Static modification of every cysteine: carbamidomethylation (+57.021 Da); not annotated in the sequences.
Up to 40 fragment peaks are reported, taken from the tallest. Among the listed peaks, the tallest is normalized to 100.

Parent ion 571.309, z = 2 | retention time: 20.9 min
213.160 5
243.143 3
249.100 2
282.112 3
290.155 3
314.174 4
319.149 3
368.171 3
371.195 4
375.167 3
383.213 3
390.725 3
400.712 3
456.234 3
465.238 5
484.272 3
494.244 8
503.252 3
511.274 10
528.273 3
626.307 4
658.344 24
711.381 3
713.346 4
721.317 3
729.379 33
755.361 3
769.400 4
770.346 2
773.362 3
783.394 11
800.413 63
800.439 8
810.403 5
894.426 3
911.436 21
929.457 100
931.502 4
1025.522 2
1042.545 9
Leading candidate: VIEAAFQHAR, 99%
Modified residues: none; Molecular formula: C51H80N16O14; Theoretical neutral mass: 1140.6040 Da; Bonds covered: 7 of 9; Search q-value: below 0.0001; Source protein: Cholesteryl ester transfer protein (LOC116048675, A0A8D0B0U5); Residues: 57-66; Precursor neutral mass: 1140.603 Da; Order not shown by the fragments: H8-R10
Identified fragments:
213.160 5 b2
243.143 3 n/a
249.100 2 n/a
282.112 3 n/a
290.155 3 n/a
314.174 4 n/a
319.149 3 n/a
368.171 3 n/a
371.195 4 n/a
375.167 3 n/a
383.213 3 y3
390.725 3 n/a
400.712 3 y7++
456.234 3 n/a
465.238 5 y8++
484.272 3 b5
494.244 8 y4-NH3
503.252 3 n/a
511.274 10 y4
528.273 3 n/a
626.307 4 n/a
658.344 24 y5
711.381 3 n/a
713.346 4 n/a
721.317 3 n/a
729.379 33 y6
755.361 3 n/a
769.400 4 n/a
770.346 2 n/a
773.362 3 n/a
783.394 11 y7-NH3
800.413 63 y7
800.439 8 n/a
810.403 5 n/a
894.426 3 n/a
911.436 21 n/a
929.457 100 y8
931.502 4 n/a
1025.522 2 y9-NH3
1042.545 9 y9

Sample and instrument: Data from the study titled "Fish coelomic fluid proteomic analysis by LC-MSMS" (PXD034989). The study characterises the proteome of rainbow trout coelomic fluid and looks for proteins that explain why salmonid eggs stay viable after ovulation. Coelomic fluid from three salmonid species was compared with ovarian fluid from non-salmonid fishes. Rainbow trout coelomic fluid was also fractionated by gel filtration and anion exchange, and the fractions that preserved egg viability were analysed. Proteolytic enzyme: trypsin. These spectra were measured on timsTOF Pro.